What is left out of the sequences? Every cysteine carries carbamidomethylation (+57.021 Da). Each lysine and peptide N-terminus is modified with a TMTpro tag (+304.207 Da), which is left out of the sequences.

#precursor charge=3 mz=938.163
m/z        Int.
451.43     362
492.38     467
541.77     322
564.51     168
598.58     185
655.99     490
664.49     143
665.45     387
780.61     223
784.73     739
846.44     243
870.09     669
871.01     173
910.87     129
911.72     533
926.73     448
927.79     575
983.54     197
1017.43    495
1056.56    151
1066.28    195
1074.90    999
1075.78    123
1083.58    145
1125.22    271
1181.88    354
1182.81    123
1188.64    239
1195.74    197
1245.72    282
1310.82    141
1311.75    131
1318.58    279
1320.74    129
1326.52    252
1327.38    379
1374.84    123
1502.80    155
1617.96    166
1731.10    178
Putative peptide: EGLNQHVLDQEGNFFDTLK (0.99)
Mods: only the fixed ones
Elemental formula: C113[13C]14H196N28[15N]4O39
Explained intensity: 75%
Bonds covered: 14 of 18
Organism: Streptomyces venezuelae
Fragment ions:
m/z 451.43: y1+
m/z 564.51: y2+
m/z 665.45: y3+
m/z 780.61: y4+
m/z 927.79: y5+
m/z 1188.64: y7+
m/z 1245.72: y8+
m/z 1374.84: y9+
m/z 1502.80: y10+
m/z 1617.96: y11+
m/z 1731.10: y12+
m/z 846.44: b5+
m/z 983.54: b6+
m/z 492.38: b6++
m/z 541.77: b7++
m/z 1195.74: b8+
m/z 598.58: b8++
m/z 1310.82: b9+
m/z 655.99: b9++
m/z 784.73: b11++
m/z 870.09: b13++
m/z 1017.43: b15++
m/z 1125.22: b17++
m/z 1181.88: b18++
m/z 1056.56: y6-H2O+
m/z 1074.90: b16++ or y6+
m/z 1311.75: b9+ isotope

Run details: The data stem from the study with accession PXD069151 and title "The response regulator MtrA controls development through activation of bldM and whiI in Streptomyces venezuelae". Organism: Streptomyces venezuelae. Recorded for this sample: strain: NRRL B-65442; material: mycelium from agar colonies; time: 5 days; mixed channels: wild type and mtrA deletion, each on MYM agar and R2YE agar; genome: NZ_CP018074.1. Enzyme: trypsin. Setup: Orbitrap Eclipse, CID. MS2 resolution: low (0.5 m/z tolerance).